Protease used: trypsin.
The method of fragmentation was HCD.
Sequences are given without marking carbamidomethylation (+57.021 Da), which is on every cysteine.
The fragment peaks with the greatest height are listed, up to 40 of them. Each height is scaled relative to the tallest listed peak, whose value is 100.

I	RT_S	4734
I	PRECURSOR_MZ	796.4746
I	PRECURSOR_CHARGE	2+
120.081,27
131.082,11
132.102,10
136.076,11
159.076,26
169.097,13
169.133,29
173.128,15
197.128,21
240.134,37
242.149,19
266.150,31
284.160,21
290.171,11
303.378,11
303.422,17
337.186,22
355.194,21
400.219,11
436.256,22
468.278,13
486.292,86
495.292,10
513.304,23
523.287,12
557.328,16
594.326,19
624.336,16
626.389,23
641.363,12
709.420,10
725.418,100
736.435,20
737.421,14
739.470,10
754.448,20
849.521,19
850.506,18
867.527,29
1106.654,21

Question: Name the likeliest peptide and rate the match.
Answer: LQTGLQLIPAAPVSAL
How sure: 99%

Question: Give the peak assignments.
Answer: {"internal TG-CO": 131.08, "y1": 132.10, "internal TG": 159.08, "internal PA": 169.10, "internal PV-CO": 169.13, "internal PV": 197.13, "internal PAA": 240.13, "b2": 242.15, "internal PVS-H2O": 266.15, "internal PVS": 284.16, "y3": 290.17, "internal PAAP": 337.19, "internal APVS": 355.19, "b4": 400.22, "internal PAAPV": 436.26, "y5-H2O": 468.28, "y5": 486.29, "b5-H2O": 495.29, "b5": 513.30, "internal PAAPVS": 523.29, "y6": 557.33, "b6-NH3": 624.34, "b6": 641.36, "y8": 725.42, "b7-H2O": 736.44, "b7-NH3": 737.42, "b7": 754.45, "b8-H2O": 849.52, "b8-NH3": 850.51, "b8": 867.53, "b11": 1106.65}

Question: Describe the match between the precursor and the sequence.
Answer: Calc. m/z 796.4745, error +0.1 ppm.